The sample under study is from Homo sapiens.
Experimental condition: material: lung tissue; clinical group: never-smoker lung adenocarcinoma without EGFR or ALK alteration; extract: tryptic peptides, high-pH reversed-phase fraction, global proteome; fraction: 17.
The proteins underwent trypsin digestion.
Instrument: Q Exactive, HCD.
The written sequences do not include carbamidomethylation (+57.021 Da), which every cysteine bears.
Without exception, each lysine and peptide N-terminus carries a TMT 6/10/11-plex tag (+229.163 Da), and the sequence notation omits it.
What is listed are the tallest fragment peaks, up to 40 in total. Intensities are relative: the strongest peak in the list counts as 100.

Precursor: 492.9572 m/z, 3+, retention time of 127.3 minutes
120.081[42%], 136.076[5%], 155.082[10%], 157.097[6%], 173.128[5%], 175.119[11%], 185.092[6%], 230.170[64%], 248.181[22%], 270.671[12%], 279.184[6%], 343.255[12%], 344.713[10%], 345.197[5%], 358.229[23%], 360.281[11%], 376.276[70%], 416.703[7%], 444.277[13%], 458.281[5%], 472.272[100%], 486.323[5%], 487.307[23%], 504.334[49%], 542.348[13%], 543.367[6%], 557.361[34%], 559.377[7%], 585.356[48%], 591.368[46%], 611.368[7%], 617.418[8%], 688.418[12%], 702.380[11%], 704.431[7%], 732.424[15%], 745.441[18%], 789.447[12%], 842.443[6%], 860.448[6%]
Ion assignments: y1 (376.276); y2 (504.334); y3 (591.368); y4 (688.418); y4 2+ (344.713); y5 (745.441); b1 (358.229); b2 (472.272); b3 (585.356); b4 (732.424); b5 (789.447); y2-H2O (486.323); y2-NH3 (487.307); a2 (444.277); a3 (557.361); a4 (704.431); internal GP (155.082); internal PS-CO (157.097); internal PS (185.092); Imm-F (120.081); tag ion (230.170)
Proposed peptide: QNIFGPSQK
Reliability: 0.99
PTMs: only the fixed ones
Molecular formula: C61[13C]8H111N15[15N]2O18
Monoisotopic mass: 1475.8502 Da
Precursor error: -0.3 ppm
Protein's organism: Homo sapiens
Precursor neutral mass: 1475.850 Da
Stretches of unproven order: none